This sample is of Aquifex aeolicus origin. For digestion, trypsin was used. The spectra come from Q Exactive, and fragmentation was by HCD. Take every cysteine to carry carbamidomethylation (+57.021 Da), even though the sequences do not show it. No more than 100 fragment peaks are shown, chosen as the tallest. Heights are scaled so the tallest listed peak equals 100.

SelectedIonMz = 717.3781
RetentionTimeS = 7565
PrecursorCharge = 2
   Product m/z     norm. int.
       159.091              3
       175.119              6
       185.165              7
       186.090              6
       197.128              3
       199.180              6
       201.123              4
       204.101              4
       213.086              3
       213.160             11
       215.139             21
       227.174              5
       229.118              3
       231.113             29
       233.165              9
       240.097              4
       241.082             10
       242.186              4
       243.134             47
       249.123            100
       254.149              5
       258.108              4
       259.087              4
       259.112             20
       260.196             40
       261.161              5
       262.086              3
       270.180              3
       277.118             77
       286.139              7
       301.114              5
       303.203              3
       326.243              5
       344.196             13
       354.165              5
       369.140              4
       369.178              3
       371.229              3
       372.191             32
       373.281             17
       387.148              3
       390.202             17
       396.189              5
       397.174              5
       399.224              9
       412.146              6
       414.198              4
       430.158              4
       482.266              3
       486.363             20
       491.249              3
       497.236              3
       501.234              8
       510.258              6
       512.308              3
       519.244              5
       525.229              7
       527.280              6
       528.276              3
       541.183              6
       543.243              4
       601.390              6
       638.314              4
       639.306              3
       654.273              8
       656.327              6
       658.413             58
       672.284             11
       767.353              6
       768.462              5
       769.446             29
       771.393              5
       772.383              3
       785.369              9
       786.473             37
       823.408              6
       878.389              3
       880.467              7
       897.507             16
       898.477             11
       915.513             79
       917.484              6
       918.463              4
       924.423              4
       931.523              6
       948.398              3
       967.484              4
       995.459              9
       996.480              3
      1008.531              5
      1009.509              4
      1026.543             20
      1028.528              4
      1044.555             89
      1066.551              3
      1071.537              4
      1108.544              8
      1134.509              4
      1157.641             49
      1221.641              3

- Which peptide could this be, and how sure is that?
  EFLEEQGDLILK, confident, 99%

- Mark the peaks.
  - 249.123: a2
- 1044.555: y9
- 915.513: y8
- 277.118: b2
- 658.413: y6
- 1157.641: y10
- 243.134: LE internal
- 260.196: y2
- 786.473: y7
- 372.191: b3-H2O
- 769.446: y7-NH3
- 215.139: LE-CO internal
- 1026.543: y9-H2O
- 486.363: y4
- 373.281: y3
- 390.202: b3
- 897.507: y8-H2O
- 233.165: FL-CO internal
- 399.224: GDLI internal
- 501.234: b4-H2O
- 286.139: GDL internal
- 199.180: LI-CO internal
- 601.390: y5
- 261.161: FL internal
- 768.462: y7-H2O
- 301.114: QGD internal
- 519.244: b4
- 227.174: LI internal
- 258.108: EQ internal
- 201.123: DL-CO internal
- 242.186: y2-H2O
- 414.198: QGDL internal
- 430.158: EQGD internal
- 240.097: EQ-H2O internal
- 369.140: EEQ-H2O internal
- 948.398: b8
- 387.148: EEQ internal
- 229.118: DL internal
- 491.249: a4

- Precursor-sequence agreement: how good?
  Referenced to the computed m/z of 717.3798, the error is -2.3 ppm.

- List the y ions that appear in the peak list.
  y2, y3, y4, y5, y6, y7, y8, y9 and y10.

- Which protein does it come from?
  UspA domain-containing protein (aq_1024, O67136), residues 71 to 82.

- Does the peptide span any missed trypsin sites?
  Missed sites: 0.